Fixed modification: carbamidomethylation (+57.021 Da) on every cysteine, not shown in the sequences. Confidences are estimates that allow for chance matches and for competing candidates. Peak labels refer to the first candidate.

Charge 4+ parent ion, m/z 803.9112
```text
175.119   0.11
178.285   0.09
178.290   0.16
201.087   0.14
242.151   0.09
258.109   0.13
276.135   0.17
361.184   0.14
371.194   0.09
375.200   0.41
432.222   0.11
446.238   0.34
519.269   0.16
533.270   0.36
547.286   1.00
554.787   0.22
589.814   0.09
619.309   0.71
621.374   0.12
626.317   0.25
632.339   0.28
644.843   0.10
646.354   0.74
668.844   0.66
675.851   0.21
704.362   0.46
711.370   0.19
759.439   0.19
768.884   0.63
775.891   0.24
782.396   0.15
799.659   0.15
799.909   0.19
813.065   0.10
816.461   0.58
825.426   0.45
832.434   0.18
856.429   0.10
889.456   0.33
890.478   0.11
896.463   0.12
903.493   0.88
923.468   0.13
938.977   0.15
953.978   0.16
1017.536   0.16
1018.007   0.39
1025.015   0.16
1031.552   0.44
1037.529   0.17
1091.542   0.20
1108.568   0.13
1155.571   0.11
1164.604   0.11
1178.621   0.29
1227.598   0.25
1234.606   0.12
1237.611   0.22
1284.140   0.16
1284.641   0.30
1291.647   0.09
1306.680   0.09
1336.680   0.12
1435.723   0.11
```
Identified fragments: {"175.119": "y1+", "375.200": "y3+", "446.238": "y4+", "547.286": "y5+", "646.354": "y6+", "759.439": "y7+", "816.461": "y8+", "903.493": "y9+", "1031.552": "y10+", "1178.621": "y11+", "589.814": "y11++", "1306.680": "y12+", "1435.723": "y13+", "782.396": "y14++", "938.977": "y17++", "621.374": "b5+", "1037.529": "b9+", "519.269": "b9++", "1108.568": "b10+", "554.787": "b10++", "1237.611": "b11+", "619.309": "b11++", "1336.680": "b12+", "668.844": "b12++", "704.362": "b13++", "768.884": "b14++", "825.426": "b15++", "889.456": "b16++", "953.978": "b17++", "1018.007": "b18++", "1091.542": "b19++", "1155.571": "b20++", "1227.598": "b22++", "1284.140": "b23++", "856.429": "b23+++", "644.843": "y12-H2O++", "890.478": "b8-H2O+", "799.659": "precursor-NH3++++", "201.087": "EA internal", "242.151": "IQ internal", "258.109": "QE internal", "276.135": "QF internal", "371.194": "EIQ internal", "799.909": "precursor-NH3++++ iso1", "1284.641": "b23++ iso1"}
Proposed peptide: KHEIISEAEAEVAEIQEQFQSGLVTAGE(me)R - 0.85
PTMs: methylation on E28 | Elemental formula: C138H222N38O50 | Residues the ladder does not order: K1-I5, S6-E9, G27-E28

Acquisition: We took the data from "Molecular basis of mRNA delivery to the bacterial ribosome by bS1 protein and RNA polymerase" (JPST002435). The sample comes from Escherichia coli. The sample: fraction: peptide SEC fraction 5. Proteolytic enzyme: trypsin. Acquisition: HCD on Orbitrap Fusion Lumos.